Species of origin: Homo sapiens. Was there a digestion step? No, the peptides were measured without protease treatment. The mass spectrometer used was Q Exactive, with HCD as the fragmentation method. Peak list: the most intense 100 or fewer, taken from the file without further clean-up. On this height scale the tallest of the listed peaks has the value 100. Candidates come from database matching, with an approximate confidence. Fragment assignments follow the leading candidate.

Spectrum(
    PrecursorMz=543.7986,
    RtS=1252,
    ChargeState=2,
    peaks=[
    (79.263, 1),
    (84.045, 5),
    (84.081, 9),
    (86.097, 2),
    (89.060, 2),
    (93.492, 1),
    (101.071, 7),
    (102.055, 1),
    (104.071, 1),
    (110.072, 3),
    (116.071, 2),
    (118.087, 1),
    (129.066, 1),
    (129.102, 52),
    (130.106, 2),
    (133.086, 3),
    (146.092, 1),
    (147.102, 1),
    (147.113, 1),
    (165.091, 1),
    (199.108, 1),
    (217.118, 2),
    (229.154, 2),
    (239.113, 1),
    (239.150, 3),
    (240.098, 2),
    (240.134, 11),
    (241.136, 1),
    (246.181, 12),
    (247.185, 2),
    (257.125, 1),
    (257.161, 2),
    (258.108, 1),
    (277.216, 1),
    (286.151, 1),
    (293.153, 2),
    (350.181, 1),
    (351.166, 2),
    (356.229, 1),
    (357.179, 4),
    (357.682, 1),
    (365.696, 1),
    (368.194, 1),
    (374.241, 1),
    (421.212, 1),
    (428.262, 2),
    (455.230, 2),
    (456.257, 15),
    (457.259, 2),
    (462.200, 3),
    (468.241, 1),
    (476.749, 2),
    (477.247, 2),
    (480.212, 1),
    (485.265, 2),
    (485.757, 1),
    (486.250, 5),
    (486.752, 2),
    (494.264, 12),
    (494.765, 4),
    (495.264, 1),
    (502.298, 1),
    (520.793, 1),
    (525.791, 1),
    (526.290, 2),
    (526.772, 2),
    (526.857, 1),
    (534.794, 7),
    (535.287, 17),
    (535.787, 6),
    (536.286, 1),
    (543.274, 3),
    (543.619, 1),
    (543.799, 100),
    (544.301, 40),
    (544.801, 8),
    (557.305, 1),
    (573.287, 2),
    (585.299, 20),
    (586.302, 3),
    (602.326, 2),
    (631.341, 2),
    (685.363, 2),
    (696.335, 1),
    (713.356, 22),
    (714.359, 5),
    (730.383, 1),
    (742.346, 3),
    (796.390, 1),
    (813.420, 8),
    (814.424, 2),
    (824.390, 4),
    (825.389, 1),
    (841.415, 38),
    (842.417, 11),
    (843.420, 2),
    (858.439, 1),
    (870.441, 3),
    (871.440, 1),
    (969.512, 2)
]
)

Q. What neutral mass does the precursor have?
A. The m/z less the proton mass (1.00728), all multiplied by 2, is 1085.583 Da.

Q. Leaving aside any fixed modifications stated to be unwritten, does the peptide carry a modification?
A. No reportable modification.

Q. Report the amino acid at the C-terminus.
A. V, that is, valine.

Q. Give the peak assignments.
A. 118.087 y1, 246.181 y2, 374.241 y3, 502.298 y4, 631.341 y5, 286.151 b2, 456.257 b4, 585.299 b5, 293.153 b5 2+, 713.356 b6, 357.179 b6 2+, 841.415 b7, 421.212 b7 2+, 969.512 b8, 229.154 y2-NH3, 356.229 y3-H2O, 696.335 b6-NH3, 824.390 b7-NH3, 476.749 b8-NH3 2+, 428.262 a4, 557.305 a5, 685.363 a6, 813.420 a7, 534.794 precursor-H2O 2+, 535.287 precursor-NH3 2+, 543.799 precursor 2+, 240.098 internal EQ-H2O, 257.125 internal QQ, 257.161 internal QK, 258.108 internal EQ, 84.045 immonium E-H2O, 84.081 immonium K-NH3, 101.071 immonium Q, 102.055 immonium E, 247.185 y2 isotope, 357.682 b6 2+ isotope, 457.259 b4 isotope, 477.247 b8-NH3 2+ isotope, 535.787 precursor-NH3 2+ isotope, 536.286 precursor-NH3 2+ 2nd isotope, 544.301 precursor 2+ isotope, 544.801 precursor 2+ 2nd isotope, 586.302 b5 isotope, 714.359 b6 isotope, 814.424 a7 isotope, 825.389 b7-NH3 isotope, 842.417 b7 isotope, 843.420 b7 2nd isotope

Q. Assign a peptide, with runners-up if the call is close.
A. REAVEQQKV
Confidence in the match: very high, 99%